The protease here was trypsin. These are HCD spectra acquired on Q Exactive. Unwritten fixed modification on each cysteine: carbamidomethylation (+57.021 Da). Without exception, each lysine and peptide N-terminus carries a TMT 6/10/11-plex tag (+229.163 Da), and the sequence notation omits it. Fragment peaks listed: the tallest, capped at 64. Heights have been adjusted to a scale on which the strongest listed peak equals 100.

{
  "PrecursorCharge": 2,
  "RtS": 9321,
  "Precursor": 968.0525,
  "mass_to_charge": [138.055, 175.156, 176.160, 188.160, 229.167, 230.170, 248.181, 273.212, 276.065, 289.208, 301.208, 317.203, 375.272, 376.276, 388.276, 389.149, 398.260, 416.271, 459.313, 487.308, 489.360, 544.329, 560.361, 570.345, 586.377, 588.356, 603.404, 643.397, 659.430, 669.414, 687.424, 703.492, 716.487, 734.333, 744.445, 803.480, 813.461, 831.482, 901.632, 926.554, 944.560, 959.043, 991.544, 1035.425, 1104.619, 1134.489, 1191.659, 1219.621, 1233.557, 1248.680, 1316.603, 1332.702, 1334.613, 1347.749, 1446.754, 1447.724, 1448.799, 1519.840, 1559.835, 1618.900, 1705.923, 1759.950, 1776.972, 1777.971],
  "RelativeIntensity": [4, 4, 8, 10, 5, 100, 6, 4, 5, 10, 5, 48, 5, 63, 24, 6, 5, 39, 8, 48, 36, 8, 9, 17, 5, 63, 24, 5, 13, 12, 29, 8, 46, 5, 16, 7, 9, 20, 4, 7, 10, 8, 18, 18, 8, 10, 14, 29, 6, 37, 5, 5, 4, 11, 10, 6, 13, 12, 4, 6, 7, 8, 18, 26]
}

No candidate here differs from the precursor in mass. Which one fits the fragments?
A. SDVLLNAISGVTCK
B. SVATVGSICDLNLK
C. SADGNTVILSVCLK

Choose B, SVATVGSICDLNLK. The number of matched b and y ions is 4 for A, 24 for B and 6 for C.

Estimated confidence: high
Identified fragments: 230.17 (intact tag); 276.07 (int CD); 289.21 (a1); 317.20 (b1); 376.28 (y1); 388.28 (a2); 389.15 (int ICD); 398.26 (b2-H2O); 416.27 (b2); 459.31 (a3); 487.31 (b3); 489.36 (y2); 560.36 (a4); 570.35 (b4-H2O); 586.38 (y3-NH3); 588.36 (b4); 603.40 (y3); 659.43 (a5); 669.41 (b5-H2O); 687.42 (b5); 716.49 (y4); 744.45 (b6); 803.48 (a7); 813.46 (b7-H2O); 831.48 (b7); 926.55 (b8-H2O); 944.56 (b8); 959.04 (precursor-H2O 2+); 991.54 (y6); 1104.62 (y7); 1191.66 (y8); 1219.62 (b10); 1248.68 (y9); 1332.70 (b11); 1347.75 (y10); 1446.75 (b12); 1448.80 (y11); 1519.84 (y12); 1559.84 (b13); 1618.90 (y13)